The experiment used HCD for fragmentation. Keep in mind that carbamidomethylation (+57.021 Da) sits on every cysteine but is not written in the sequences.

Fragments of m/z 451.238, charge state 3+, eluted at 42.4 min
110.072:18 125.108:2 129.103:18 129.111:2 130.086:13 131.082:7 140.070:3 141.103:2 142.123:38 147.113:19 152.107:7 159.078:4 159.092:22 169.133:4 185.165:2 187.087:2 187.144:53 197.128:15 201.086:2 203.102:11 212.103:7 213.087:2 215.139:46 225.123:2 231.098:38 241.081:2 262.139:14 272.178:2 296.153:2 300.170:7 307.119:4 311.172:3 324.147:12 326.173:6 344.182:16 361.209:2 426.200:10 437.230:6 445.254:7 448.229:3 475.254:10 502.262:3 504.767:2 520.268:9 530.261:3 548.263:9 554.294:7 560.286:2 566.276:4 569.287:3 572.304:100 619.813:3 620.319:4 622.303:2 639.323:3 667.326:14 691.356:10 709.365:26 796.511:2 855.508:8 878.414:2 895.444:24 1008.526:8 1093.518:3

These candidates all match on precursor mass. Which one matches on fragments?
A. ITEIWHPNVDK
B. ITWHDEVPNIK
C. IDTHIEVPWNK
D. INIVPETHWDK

A. Matched b and y ions: 14 for A, 4 for B, 4 for C and 3 for D.

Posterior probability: 0.99
Fragment matches:
147.113	y_1
262.139	y_2
361.209	y_3
475.254	y_4
572.304	y_5
709.365	y_6
895.444	y_7
448.229	y_7^2
1008.526	y_8
504.767	y_8^2
569.287	y_9^2
619.813	y_10^2
215.139	b_2
344.182	b_3
129.103	y_1-H2O
130.086	y_1-NH3
554.294	y_5-H2O
691.356	y_6-H2O
878.414	y_7-NH3
560.286	y_9-H2O^2
197.128	b_2-H2O
326.173	b_3-H2O
187.144	a_2
203.102	internal TE-CO
212.103	internal PN
213.087	internal TE-H2O
231.098	internal TE
272.178	internal IW-CO
296.153	internal WH-CO
300.170	internal IW
311.172	internal PNV
324.147	internal WH
426.200	internal PNVD
437.230	internal IWH
530.261	internal TEIW
566.276	internal EIWH
110.072	imm(H)
159.092	imm(W)
620.319	y_10^2 isotope